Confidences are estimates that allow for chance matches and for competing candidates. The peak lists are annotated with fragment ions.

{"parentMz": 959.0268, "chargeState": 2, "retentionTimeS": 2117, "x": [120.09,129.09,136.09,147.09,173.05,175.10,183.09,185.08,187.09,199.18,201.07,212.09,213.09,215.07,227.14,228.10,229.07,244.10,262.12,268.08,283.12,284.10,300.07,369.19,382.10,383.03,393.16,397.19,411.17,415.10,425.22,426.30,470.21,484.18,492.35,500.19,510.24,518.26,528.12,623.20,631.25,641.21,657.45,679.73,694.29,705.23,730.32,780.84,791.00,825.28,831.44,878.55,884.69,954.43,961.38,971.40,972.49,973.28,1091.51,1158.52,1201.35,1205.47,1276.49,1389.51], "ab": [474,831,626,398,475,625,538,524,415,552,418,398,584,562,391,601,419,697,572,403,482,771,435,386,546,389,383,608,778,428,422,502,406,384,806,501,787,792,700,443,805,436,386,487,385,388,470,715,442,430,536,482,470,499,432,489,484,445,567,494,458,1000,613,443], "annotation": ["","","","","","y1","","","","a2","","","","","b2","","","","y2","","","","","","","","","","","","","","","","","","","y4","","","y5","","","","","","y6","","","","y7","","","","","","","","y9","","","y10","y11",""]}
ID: LLTTVIANMETVLQQSR 0.99
Mods: none
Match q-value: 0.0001
Protein match: GH22016p (Dmel\CG10949, Q9VIM6)
Organism: Drosophila melanogaster

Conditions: The study's record names Drosophila melanogaster and Homo sapiens. Sample conditions: strain: S2. The digestion used trypsin. Instrument = Orbitrap Fusion. Fragment m/z values are accurate only to about 0.5.